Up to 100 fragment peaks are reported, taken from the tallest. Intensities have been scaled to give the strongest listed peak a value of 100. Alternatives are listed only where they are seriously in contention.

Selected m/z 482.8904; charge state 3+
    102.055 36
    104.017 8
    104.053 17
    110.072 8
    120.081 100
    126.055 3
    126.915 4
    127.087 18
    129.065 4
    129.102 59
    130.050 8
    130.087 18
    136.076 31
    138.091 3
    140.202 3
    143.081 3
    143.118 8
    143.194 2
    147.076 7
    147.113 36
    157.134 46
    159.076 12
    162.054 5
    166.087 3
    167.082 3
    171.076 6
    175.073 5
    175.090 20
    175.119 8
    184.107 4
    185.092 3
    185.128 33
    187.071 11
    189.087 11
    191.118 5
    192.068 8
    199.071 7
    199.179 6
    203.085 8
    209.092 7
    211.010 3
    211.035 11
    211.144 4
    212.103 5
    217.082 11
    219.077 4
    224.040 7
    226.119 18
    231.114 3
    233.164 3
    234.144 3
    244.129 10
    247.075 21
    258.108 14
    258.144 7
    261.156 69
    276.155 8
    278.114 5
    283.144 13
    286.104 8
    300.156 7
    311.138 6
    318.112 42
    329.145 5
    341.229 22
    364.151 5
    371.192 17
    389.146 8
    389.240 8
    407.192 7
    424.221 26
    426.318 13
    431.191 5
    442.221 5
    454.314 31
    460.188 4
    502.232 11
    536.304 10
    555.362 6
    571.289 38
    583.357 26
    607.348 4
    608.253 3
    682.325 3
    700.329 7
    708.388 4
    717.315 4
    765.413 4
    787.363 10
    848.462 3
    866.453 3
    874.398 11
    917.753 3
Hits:
- LAMDAASSEFYNK	99%
Modified residues: none | Chemical formula: C63H95N15O22S | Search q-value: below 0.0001 | Source protein: Enolase (eno, P37869) | Neutral mass: 1445.649 Da | Stretches of unproven order: L1-A2, M3-D4
What each peak is: y1 (147.113), y2 (261.156), y3 (424.221), y4 (571.289), y5 (700.329), y6 (787.363), y7 (874.398), b2 (185.128), b4 (431.191), b5 (502.232), y1-18 (129.102), y1-17 (130.087), y2-17 (244.129), y3-17 (407.192), y5-18 (682.325), a2 (157.134), int. AA (143.081), int. SS-28 (147.076), int. AS (159.076), int. SS (175.073), int. AM-28 (175.090), int. DA (187.071), int. SE-28 (189.087), int. SE-18 (199.071), int. AM (203.085), int. SE (217.082), int. MD (247.075), int. DAA (258.108), int. YN (278.114), int. FY-28 (283.144), int. FY (311.138), int. AMD (318.112), int. SEF (364.151), int. AMDA (389.146), imm(E) (102.055), imm(M) (104.053), imm(F) (120.081), imm(Y) (136.076)

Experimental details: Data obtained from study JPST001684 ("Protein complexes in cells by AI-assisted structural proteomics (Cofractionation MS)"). The material is from Bacillus subtilis subsp. subtilis str. 168. The peptides result from digestion with trypsin. These spectra were measured on Q Exactive.